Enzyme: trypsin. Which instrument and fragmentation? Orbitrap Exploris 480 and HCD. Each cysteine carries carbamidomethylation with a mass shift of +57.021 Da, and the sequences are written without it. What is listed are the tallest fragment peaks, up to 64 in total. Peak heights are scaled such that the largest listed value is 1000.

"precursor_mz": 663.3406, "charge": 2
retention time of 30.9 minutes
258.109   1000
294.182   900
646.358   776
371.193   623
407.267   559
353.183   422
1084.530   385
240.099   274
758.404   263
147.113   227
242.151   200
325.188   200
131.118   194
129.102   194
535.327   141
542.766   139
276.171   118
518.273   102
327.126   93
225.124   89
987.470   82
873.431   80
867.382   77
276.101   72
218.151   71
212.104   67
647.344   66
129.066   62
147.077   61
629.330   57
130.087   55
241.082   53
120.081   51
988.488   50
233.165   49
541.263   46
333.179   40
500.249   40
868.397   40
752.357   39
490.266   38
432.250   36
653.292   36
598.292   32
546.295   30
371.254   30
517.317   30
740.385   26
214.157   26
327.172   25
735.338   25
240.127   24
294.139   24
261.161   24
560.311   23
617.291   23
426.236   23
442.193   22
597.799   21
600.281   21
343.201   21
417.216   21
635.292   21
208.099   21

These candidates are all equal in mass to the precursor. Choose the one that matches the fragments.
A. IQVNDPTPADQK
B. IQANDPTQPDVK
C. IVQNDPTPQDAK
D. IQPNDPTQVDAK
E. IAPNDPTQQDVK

D, peptide IQPNDPTQVDAK.

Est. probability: 99%
Labelled peaks: 147.113 [y1], 218.151 [y2], 333.179 [y3], 432.250 [y4], 560.311 [y5], 758.404 [y7], 873.431 [y8], 987.470 [y9], 1084.530 [y10], 542.766 [y10++], 242.151 [b2], 129.102 [y1-H2O], 130.087 [y1-NH3], 740.385 [y7-H2O], 371.193 [y7-NH3++], 597.799 [y11-H2O++], 598.292 [y11-NH3++], 225.124 [b2-NH3], 214.157 [a2], 426.236 [internal PTQV], 442.193 [internal DPTQ], 541.263 [internal PTQVD], 653.292 [internal PNDPTQ]